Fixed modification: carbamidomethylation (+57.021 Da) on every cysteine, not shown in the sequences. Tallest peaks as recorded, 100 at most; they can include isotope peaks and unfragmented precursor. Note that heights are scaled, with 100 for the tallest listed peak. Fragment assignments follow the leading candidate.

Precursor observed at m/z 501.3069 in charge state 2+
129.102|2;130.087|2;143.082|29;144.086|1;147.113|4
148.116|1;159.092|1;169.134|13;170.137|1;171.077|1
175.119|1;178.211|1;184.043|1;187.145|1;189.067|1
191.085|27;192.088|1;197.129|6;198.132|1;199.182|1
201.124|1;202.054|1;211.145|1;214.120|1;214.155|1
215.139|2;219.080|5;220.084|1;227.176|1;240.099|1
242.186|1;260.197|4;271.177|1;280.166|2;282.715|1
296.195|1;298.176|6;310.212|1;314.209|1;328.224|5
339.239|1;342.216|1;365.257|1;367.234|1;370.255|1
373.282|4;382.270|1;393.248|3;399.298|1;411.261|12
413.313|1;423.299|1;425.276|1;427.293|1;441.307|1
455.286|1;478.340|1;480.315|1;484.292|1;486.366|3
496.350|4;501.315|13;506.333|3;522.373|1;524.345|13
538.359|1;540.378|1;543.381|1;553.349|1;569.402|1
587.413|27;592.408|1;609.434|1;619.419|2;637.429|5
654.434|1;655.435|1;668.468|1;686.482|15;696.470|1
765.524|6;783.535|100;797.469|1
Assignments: {"147.113": "y1", "260.197": "y2", "373.282": "y3", "486.366": "y4", "587.413": "y5", "686.482": "y6", "783.535": "y7", "219.080": "b2", "129.102": "y1-H2O", "130.087": "y1-NH3", "242.186": "y2-H2O", "569.402": "y5-H2O", "668.468": "y6-H2O", "765.524": "y7-H2O", "191.085": "a2", "169.134": "internal PV-CO", "187.145": "internal TL-CO", "197.129": "internal PV", "199.182": "internal LL-CO", "201.124": "internal VT", "215.139": "internal TL", "227.176": "internal LL", "280.166": "internal PVT-H2O", "296.195": "internal VTL-H2O", "298.176": "internal PVT", "310.212": "internal TLL-H2O", "314.209": "internal VTL", "328.224": "internal TLL", "411.261": "internal PVTL", "427.293": "internal VTLL", "441.307": "internal TLLL", "524.345": "internal PVTLL", "637.429": "internal PVTLLL", "148.116": "y1 isotope", "170.137": "internal PV-CO isotope", "192.088": "a2 isotope", "198.132": "internal PV isotope", "220.084": "b2 isotope"}
Candidate: SMPVTLLLK
Reliability: 99%
Lower-ranked matches: none
Modified residues: none; Elemental formula: C46H84N10O12S; Calculated monoisotopic mass: 1000.5991 Da; Precursor error: +0.2 ppm; Share of listed intensity explained: 80%; Backbone bonds with an ion: 7 of 8; Observed mass: 1000.599 Da

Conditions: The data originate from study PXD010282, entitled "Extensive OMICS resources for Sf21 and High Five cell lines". The study covers Spodoptera frugiperda and Trichoplusia ni. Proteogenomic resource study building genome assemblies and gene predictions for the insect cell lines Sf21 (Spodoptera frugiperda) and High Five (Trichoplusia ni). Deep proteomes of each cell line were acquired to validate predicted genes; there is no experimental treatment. Recorded for this sample: strain: High Five; material: cells; extract: tryptic peptides, high pH reversed-phase prefractionated; method: MaxQuant Andromeda peak list, HCD FTMS. Protease for the digest: trypsin. Note that fragments of known charge are reported as if singly charged.